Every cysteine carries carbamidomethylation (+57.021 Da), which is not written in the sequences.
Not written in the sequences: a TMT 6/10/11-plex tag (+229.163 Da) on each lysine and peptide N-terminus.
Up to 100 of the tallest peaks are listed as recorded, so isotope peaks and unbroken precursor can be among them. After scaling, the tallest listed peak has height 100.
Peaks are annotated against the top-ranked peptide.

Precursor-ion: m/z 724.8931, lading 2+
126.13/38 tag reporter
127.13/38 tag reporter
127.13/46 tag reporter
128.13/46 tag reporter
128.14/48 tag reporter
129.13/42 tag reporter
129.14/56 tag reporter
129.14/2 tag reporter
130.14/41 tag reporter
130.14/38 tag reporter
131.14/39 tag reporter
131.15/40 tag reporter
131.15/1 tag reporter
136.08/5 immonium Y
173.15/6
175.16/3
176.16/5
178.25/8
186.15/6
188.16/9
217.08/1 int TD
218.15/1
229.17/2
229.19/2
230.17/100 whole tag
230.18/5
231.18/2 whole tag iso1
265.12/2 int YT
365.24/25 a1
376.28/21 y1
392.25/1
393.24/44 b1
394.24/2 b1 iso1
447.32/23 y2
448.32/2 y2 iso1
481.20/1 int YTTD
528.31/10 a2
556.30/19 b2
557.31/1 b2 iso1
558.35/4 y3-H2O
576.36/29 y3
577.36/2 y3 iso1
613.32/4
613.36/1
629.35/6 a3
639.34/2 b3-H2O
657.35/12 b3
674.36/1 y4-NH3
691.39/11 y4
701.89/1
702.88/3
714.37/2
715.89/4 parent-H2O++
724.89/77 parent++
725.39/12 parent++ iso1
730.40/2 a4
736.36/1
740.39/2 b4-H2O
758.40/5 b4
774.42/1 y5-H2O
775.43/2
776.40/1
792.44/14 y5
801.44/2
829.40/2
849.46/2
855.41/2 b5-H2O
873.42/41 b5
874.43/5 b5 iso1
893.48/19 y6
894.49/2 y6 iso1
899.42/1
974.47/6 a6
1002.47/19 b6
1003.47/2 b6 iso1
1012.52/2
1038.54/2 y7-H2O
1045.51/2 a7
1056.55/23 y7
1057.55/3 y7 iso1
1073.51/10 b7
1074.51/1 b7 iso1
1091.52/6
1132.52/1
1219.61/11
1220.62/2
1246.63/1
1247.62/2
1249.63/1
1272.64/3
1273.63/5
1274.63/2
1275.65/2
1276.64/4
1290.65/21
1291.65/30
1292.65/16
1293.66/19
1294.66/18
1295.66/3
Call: YYTTDEAK
Confidence: very strong
Next best: -
Calculated monoisotopic mass: 1447.7601 Da
Bond coverage: 7 of 7
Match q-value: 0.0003

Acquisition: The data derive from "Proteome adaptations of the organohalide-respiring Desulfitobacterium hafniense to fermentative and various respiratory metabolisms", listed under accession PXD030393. The sample comes from Desulfitobacterium hafniense DCB-2. Sample details: strain: DCB-2; material: cells; extract: OFF-Gel peptide fraction; fraction: 02. The digest was prepared with trypsin. Precursors were fragmented using HCD; instrument: Orbitrap Fusion Lumos.